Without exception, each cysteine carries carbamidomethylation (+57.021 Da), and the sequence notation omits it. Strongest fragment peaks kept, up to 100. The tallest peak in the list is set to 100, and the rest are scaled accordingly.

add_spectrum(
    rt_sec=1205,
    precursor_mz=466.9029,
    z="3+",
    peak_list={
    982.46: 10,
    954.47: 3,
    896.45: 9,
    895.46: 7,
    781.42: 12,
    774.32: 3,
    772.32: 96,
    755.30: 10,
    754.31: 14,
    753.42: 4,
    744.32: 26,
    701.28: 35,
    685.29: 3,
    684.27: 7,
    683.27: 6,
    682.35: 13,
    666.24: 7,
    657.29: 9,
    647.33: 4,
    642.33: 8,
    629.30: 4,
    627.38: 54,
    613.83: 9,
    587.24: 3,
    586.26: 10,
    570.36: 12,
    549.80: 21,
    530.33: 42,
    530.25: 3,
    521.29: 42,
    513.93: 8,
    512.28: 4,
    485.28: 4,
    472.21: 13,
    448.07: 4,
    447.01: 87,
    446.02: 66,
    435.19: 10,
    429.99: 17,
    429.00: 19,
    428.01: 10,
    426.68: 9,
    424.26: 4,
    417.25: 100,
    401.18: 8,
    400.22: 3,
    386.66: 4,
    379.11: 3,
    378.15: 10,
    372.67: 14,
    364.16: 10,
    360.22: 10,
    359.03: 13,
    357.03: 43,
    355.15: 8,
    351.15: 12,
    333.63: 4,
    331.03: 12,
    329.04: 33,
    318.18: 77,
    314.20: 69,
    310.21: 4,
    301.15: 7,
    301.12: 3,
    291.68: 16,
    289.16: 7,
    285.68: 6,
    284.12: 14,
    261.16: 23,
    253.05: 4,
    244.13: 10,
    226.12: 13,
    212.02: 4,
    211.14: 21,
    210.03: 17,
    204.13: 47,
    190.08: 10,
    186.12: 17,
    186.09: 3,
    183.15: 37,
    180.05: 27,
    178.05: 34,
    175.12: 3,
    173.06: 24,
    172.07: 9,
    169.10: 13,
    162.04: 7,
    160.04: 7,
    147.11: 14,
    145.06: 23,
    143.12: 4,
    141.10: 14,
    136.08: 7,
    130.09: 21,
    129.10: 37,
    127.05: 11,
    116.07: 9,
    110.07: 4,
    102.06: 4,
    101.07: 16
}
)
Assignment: none found

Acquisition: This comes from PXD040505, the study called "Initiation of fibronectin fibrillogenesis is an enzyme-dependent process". The biological source of the sample is Homo sapiens. Digested with trypsin. Frag. method: HCD.